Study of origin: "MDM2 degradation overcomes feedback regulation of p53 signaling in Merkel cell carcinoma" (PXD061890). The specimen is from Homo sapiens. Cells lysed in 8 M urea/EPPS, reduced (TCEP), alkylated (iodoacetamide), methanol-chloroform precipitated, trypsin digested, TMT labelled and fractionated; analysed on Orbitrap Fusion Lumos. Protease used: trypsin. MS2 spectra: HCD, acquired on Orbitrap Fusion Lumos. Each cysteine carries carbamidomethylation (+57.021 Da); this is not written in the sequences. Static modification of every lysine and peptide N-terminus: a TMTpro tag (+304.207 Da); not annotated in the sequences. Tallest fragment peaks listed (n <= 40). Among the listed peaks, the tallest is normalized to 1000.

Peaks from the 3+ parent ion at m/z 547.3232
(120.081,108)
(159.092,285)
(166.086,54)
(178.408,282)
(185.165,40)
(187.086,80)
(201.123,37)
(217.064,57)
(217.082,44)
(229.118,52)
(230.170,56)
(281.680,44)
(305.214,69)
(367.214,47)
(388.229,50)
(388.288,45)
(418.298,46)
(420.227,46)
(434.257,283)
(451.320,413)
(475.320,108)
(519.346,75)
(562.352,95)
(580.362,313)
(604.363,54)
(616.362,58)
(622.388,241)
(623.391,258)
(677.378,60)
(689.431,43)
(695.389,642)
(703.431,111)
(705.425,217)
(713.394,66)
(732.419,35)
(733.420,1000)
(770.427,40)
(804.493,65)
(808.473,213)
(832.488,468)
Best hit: ELWVIDEK
Confidence: very strong, 99%
Modifications: only the fixed ones
Theoretical neutral mass: 1638.9478 Da
Precursor error: -0.0 ppm
Matched intensity: 69%
Cleavages seen: 6 of 7
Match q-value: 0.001
Source protein: Electron transfer flavoprotein-ubiquinone oxidoreductase, mitochondrial (ETFDH, Q16134)
Organism: Homo sapiens
Residues whose order the peaks leave open: L2-W3
Ion assignments: 451.320 = y1 | 580.362 = y2 | 695.389 = y3 | 808.473 = y4 | 434.257 = b1 | 733.420 = b3 | 832.488 = b4 | 562.352 = y2-H2O | 281.680 = y2-H2O 2+ | 677.378 = y3-H2O | 519.346 = a2 | 705.425 = a3 | 804.493 = a4 | 201.123 = internal-ID-CO | 229.118 = internal-ID | 159.092 = immonium W | 305.214 = tag ion